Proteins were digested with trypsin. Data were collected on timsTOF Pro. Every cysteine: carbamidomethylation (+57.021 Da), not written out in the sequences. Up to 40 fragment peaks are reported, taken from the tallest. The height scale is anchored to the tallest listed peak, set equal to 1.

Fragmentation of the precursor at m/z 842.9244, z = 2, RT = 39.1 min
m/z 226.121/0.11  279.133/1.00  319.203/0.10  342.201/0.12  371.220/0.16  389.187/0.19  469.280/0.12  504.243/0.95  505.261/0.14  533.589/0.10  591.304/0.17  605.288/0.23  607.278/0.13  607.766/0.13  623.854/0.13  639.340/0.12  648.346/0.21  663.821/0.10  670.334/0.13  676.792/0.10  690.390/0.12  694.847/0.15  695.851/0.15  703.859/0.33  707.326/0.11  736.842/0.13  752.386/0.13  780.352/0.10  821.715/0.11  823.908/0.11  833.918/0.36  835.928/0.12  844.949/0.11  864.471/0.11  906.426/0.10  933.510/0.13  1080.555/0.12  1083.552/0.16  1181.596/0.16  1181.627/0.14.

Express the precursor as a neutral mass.
1683.834 Da, obtained as 2 × (m/z − 1.00728).

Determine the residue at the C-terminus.
Tyrosine, i.e. Y.

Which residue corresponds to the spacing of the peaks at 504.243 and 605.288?
The gap equals 101.045 and corresponds to threonine (T), which has a residue mass of 101.048.

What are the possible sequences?
VIEIQHNVM[+15.9949]TPQPY
Estimated probability: 98%

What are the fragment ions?
ion	m/z
y(2)	279.133
b(3)	342.201
y(4)	504.243
b(10)²⁺	591.304
y(5)	605.288
y(10)-NH3²⁺	607.278
y(11)-NH3²⁺	663.821
b(12)-H2O²⁺	694.847
b(12)²⁺	703.859
y(12)²⁺	736.842
b(13)²⁺	752.386
precursor-H2O²⁺	833.918
b(8)	933.510
b(9)	1080.555
b(10)	1181.596